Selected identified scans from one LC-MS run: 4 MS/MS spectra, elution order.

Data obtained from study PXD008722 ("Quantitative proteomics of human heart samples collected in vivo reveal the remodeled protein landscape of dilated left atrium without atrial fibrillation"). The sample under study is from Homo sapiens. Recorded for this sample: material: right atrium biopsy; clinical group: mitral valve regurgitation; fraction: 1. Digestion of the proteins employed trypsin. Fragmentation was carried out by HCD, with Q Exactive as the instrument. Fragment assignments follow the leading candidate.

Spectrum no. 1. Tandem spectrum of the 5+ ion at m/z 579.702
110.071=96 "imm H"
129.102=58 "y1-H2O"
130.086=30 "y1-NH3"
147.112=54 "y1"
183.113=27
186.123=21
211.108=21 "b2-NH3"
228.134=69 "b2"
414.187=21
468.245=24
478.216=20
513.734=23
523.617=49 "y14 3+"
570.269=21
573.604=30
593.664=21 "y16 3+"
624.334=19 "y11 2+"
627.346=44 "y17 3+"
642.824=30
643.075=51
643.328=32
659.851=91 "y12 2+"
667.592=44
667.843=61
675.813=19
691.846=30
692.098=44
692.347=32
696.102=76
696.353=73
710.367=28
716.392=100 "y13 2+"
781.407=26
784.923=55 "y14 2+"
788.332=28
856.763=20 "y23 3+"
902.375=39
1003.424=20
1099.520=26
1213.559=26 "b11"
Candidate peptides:
* INVMNRGDDTPLHLAASHGHRDIVQK (very likely)

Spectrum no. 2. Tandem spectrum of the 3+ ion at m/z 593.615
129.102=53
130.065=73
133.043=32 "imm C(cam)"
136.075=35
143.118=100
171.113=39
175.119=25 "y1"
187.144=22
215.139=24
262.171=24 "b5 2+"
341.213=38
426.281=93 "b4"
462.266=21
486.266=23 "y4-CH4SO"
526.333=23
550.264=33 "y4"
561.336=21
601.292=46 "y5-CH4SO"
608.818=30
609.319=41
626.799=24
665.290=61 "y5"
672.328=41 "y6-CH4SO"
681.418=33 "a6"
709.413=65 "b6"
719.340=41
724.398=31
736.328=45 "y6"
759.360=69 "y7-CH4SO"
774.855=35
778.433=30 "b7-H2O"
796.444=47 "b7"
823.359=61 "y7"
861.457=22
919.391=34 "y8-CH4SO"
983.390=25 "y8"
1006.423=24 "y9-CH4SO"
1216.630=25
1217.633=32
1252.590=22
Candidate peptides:
* VRGLPWSC(cam)SADEVM(ox)R (near certain)
Further peaks fit a co-eluting peptide: ITQGQFDEHYVLSSR [z=3] - b2 215.139, y4 462.266, y5 561.336, y6 724.398, y7 861.457, y10 1252.590

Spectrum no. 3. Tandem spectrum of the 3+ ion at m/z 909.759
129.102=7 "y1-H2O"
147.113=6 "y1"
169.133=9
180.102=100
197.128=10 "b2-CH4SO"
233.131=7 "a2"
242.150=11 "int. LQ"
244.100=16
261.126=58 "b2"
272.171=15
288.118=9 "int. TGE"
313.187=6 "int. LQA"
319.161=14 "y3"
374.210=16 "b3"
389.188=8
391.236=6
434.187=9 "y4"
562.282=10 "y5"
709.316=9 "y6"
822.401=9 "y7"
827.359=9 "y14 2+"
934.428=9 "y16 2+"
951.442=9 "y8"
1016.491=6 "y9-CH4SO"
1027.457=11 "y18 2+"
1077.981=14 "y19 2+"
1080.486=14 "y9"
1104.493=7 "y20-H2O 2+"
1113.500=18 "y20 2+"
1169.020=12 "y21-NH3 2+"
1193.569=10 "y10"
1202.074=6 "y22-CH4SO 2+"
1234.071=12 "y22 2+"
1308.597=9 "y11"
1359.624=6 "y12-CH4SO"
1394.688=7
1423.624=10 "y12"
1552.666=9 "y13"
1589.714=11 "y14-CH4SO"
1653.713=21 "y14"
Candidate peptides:
* IM(ox)LQATGETITEDDIEELM(ox)KDGDK (near certain)

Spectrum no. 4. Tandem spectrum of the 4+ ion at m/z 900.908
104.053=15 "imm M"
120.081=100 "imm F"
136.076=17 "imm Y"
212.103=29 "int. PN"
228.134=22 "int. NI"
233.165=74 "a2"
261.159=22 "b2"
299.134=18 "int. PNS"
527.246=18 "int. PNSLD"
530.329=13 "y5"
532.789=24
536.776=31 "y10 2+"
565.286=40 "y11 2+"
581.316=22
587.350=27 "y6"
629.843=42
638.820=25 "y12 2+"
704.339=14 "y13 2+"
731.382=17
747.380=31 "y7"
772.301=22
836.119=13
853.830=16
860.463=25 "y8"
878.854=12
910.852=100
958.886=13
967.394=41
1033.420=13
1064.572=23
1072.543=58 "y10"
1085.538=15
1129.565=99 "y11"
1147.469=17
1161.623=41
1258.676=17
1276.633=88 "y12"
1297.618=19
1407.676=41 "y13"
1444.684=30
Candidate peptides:
* LFPNSLDQTDM(ox)HGDSEYNIMFGPDIC(cam)GPGTKK (very likely)
Further peaks fit a co-eluting peptide: VREAFQPQEPDFPPPPPDLEQLR [z=3] - b6 731.382, y9 1064.572, b9 1085.538, y10 1161.623, y11 1258.676, b11 1297.618, b12 1444.684